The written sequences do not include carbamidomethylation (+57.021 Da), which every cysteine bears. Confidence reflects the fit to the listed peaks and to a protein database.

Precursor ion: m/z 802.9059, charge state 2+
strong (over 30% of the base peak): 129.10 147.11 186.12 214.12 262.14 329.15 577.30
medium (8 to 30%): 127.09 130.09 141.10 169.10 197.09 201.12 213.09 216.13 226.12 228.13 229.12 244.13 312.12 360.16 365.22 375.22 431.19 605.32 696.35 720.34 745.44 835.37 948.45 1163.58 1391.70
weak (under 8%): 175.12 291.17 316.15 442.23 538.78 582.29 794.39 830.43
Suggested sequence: NVDISKLDDTEIDK, 99%
Elemental formula: C67H113N17O28
Monoisotopic mass: 1603.7941 Da
Matched intensity: 77%
Precursor neutral mass: 1603.797 Da
Peaks accounted for:
- 129.10: y1-H2O
- 130.09: y1-NH3
- 147.11: y1
- 186.12: a2
- 197.09: b2-NH3
- 201.12: internal-IS
- 214.12: b2
- 216.13: internal-SK
- 229.12: internal-DI
- 244.13: y2-H2O
- 262.14: y2
- 312.12: b3-NH3
- 316.15: internal-DIS
- 329.15: b3
- 375.22: y3
- 442.23: b4
- 538.78: y9++
- 582.29: y10++
- 605.32: y5
- 696.35: y12++
- 720.34: y6
- 794.39: prec-NH3++
- 835.37: y7
- 948.45: y8
- 1163.58: y10
- 1391.70: y12

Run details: Digested with trypsin. Measured on Q Exactive (HCD).